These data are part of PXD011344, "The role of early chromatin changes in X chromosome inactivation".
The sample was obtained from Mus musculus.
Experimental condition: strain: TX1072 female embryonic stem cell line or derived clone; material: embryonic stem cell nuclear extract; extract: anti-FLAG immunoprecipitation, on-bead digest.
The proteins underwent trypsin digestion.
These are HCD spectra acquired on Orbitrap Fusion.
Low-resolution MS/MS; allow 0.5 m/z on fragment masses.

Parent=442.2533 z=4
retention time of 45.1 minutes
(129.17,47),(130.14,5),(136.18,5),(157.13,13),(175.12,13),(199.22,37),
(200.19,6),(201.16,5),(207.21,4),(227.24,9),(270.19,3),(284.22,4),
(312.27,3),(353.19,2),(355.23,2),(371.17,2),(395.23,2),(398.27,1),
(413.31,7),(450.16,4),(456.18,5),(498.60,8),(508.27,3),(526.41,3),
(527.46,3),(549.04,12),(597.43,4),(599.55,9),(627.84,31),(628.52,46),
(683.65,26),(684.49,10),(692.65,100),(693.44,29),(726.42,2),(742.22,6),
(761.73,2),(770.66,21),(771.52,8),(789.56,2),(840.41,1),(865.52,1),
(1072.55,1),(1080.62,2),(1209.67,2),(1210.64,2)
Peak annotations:
  175.12 y1
  312.27 y2
  413.31 y3
  207.21 y3^2+
  526.41 y4
  597.43 y5
  726.42 y6
  498.60 y8^2+
  549.04 y9^2+
  599.55 y10^2+
  627.84 y11^2+
  692.65 y12^2+
  742.22 y13^2+
  770.66 y14^2+
  227.24 b2
  284.22 b3
  157.13 y1-H2O
  683.65 y12-H2O^2+
  199.22 a2
Call: LLGVEGTTLREALTHR
ID confidence: 99%
Formula: C76H132N24O24
Theoretical neutral mass: 1764.9846 Da
Mass error: -0.3 ppm
Intensity explained: 61%
Bond coverage: 13 of 15
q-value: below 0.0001
Source protein: Unconventional myosin-Ic (Myo1c, Q9WTI7)